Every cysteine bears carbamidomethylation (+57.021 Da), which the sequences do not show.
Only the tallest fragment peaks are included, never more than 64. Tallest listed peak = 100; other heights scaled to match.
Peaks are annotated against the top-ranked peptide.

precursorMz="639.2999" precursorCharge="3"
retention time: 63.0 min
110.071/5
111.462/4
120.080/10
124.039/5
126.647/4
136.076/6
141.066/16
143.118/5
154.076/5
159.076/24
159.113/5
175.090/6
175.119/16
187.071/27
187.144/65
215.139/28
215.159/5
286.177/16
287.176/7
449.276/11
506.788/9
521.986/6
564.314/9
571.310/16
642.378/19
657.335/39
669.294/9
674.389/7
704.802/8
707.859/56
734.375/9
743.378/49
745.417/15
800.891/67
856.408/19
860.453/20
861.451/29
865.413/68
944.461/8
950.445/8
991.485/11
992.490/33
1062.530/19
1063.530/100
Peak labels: 865.413 y15++ | 800.891 y14++ | 707.859 y12++ | 743.378 y13++ | 657.335 y11++ | 187.071 b2 | 159.076 a2 | 642.378 y5 | 856.408 y15-H2O++ | 571.310 y9++ | 175.119 y1 | 449.276 y7++ | 506.788 y8++ | 734.375 y13-H2O++
Call: GEEDATGDEDRVPWALR
Conf.: 0.99
PTMs: none
Explained intensity: 47%
Bond coverage: 10 of 16
Taxon: Toxoplasma gondii
Order not shown by the fragments: G1-E2, G7-D8, R11-V12, P13-L16

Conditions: The biological source of the sample is Toxoplasma gondii ME49. Sample conditions: strain: ME49; extract: in-gel tryptic digest. Cleaved with trypsin. The spectra were recorded on Orbitrap Eclipse.